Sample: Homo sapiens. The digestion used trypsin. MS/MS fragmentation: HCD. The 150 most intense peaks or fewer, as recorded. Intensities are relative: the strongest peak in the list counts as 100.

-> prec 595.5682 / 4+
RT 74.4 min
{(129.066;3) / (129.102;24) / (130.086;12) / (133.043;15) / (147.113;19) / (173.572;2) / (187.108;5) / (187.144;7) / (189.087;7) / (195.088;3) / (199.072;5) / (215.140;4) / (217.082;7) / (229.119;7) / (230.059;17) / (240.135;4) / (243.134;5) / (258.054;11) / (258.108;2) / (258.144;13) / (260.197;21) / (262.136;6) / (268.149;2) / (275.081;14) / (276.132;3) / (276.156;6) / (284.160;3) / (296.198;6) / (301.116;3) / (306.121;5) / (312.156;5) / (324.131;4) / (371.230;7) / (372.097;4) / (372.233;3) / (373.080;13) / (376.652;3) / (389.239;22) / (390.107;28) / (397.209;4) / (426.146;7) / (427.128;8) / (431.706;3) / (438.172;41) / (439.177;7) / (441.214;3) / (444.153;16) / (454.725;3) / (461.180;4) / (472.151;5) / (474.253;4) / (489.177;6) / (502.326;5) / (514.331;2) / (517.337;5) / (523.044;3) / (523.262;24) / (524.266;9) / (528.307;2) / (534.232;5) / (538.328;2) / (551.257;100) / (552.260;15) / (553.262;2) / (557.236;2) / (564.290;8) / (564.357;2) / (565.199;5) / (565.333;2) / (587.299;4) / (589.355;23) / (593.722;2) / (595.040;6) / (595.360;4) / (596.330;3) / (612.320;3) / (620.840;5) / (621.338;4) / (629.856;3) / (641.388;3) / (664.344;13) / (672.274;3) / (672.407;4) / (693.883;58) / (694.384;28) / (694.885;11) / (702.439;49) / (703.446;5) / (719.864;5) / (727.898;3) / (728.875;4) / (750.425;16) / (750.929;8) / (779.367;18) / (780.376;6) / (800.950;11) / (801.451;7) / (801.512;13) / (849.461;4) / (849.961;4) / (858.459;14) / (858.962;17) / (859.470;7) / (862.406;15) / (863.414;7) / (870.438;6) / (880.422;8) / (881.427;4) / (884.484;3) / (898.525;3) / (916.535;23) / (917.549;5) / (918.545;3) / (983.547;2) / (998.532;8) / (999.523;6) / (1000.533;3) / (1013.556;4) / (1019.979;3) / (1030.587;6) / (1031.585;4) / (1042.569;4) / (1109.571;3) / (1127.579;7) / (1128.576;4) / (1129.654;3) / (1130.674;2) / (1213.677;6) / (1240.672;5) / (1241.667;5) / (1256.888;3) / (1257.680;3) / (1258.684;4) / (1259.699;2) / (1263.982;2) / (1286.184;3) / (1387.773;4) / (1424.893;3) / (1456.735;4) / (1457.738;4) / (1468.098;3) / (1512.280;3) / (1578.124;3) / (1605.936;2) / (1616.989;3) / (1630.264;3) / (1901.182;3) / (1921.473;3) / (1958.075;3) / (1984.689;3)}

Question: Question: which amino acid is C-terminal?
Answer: Lysine (K).

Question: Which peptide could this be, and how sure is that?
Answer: HGENIIDTLGAEVDRLEKELK
Chance of being right: 0.99

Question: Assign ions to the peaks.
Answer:
m/z 129.066: internal-GA
m/z 129.102: y1-H2O
m/z 130.086: y1-NH3
m/z 147.113: y1
m/z 187.144: internal-TL-CO
m/z 189.087: internal-DT-CO
m/z 195.088: b2
m/z 199.072: internal-DT-H2O
m/z 215.140: internal-TL
m/z 217.082: internal-DT
m/z 229.119: internal-ID
m/z 240.135: internal-EK-H2O
m/z 243.134: internal-LE
m/z 258.108: internal-GAE
m/z 258.144: internal-EK
m/z 260.197: y2
m/z 276.132: b5(2+)
m/z 301.116: internal-GEN
m/z 306.121: b3-H2O
m/z 324.131: b3
m/z 371.230: y3-H2O
m/z 372.233: y3-H2O 13C
m/z 389.239: y3
m/z 431.706: b8-H2O(2+)
m/z 438.172: b4
m/z 439.177: b4 13C
m/z 517.337: y4
m/z 523.262: a5
m/z 524.266: a5 13C
m/z 534.232: b5-NH3
m/z 551.257: b5
m/z 552.260: b5 13C
m/z 553.262: b5 13C2
m/z 565.333: y9(2+)
m/z 629.856: y10(2+)
m/z 664.344: b6
m/z 693.883: y12(2+)
m/z 694.384: y12(2+) 13C
m/z 694.885: y12(2+) 13C2
m/z 750.425: y13(2+)
m/z 750.929: y13(2+) 13C
m/z 779.367: b7
m/z 780.376: b7 13C
m/z 800.950: y14(2+)
m/z 801.451: y14(2+) 13C
m/z 849.461: y15-H2O(2+)
m/z 849.961: y15-H2O(2+) 13C
m/z 858.459: y15(2+)
m/z 858.962: y15(2+) 13C
m/z 859.470: y15(2+) 13C2
m/z 862.406: b8-H2O
m/z 863.414: b8-H2O 13C
m/z 880.422: b8
m/z 881.427: b8 13C
m/z 1013.556: y8-NH3
m/z 1030.587: y8
m/z 1031.585: y8 13C
m/z 1129.654: y9

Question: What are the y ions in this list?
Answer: y1, y2, y3, y4, y8, y9, y10, y12, y13, y14 and y15.

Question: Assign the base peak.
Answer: m/z 551.257: b5, the first 5 residues (HGENI), charge 1+.

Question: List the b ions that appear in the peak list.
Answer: b2, b3, b4, b5, b6, b7 and b8.